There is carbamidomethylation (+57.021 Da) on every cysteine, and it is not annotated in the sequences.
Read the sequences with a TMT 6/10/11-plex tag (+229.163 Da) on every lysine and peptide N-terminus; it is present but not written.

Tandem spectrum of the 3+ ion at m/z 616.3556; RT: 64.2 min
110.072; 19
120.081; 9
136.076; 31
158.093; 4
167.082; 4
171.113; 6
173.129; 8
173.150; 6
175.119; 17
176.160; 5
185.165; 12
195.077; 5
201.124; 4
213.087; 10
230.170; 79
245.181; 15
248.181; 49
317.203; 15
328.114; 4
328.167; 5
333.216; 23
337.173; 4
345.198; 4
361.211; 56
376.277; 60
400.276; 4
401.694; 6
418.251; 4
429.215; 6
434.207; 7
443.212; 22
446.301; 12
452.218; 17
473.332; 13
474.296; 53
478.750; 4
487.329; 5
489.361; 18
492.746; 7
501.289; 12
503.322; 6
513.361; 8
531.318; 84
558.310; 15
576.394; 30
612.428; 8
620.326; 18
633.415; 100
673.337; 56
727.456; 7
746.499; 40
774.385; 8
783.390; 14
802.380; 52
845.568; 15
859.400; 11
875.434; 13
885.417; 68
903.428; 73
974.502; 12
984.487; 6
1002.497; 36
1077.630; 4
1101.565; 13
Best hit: SPSGDETVVIGSIK
P(correct): 0.99
Alternative assignments: nothing close
PTMs: only the fixed ones
Chemical formula: C75[13C]8H141N17[15N]2O27
Calculated mass: 1846.0453 Da
Error: -0.2 ppm
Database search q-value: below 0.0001
Protein match: Isoleucine--tRNA ligase, cytoplasmic (IleRS, Q8MSW0)
Protein positions: 481-494
Organism: Drosophila melanogaster
Precursor neutral mass: 1846.045 Da
Order taken from the database: P2-S3
Explained peaks: 171.113 = int IG; 173.129 = int TV-CO; 201.124 = int TV; 230.170 = intact tag; 317.203 = b1; 376.277 = y1; 489.361 = y2; 501.289 = b3; 558.310 = b4; 576.394 = y3; 633.415 = y4; 673.337 = b5; 746.499 = y5; 774.385 = a6; 802.380 = b6; 845.568 = y6; 875.434 = a7; 885.417 = b7-H2O; 903.428 = b7; 974.502 = a8; 984.487 = b8-H2O; 1002.497 = b8; 1101.565 = b9

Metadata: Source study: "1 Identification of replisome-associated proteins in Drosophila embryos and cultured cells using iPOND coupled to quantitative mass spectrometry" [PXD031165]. The biological source of the sample is Drosophila melanogaster. Conditions of this sample: extract: iPOND streptavidin pull-down of EdU-labelled nascent chromatin; multiplexed conditions: EdU pulse and thymidine chase replicates. Cleavage enzyme: trypsin. Fragmentation technique: HCD.